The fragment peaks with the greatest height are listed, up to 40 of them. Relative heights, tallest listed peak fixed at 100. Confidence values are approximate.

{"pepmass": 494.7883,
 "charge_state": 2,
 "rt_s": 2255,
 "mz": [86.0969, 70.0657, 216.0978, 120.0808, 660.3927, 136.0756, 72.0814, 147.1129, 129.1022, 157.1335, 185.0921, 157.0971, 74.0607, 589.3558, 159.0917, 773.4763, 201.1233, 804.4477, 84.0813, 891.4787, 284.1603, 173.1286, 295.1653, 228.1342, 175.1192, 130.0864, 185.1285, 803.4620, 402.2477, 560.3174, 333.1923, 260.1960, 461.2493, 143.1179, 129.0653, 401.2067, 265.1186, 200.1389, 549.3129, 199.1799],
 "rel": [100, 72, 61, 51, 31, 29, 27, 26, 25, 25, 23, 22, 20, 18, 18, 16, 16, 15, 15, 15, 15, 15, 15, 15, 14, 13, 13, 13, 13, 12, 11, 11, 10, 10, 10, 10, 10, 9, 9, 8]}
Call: TNIATDLLK
P(correct): 99%
PTMs: none
Molecular formula: C43H77N11O15
Mass error: +2.0 ppm
Explained intensity: 39%
Source protein: Transketolase-like pyrimidine-binding domain-containing protein (PSYICH_LOCUS10474, A0A9P0GGA5)
Taxon: Psylliodes chrysocephalus
Residues the ladder does not order: T1-N2, T5-L7
Annotated peaks: y1+ = 147.11, y2+ = 260.20, y5+ = 589.36, y6+ = 660.39, y7+ = 773.48, b2+ = 216.10, y1-H2O+ = 129.10, y1-NH3+ = 130.09, a1+ = 74.06, imm. K-NH3 = 84.08, imm. L/I = 86.10

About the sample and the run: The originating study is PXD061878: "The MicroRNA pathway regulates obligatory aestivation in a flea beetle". The sample originates from Psylliodes chrysocephalus. Conditions of this sample: material: whole body, adult females (pool of 4). enzyme=trypsin. MS2 spectra: HCD, acquired on Q Exactive.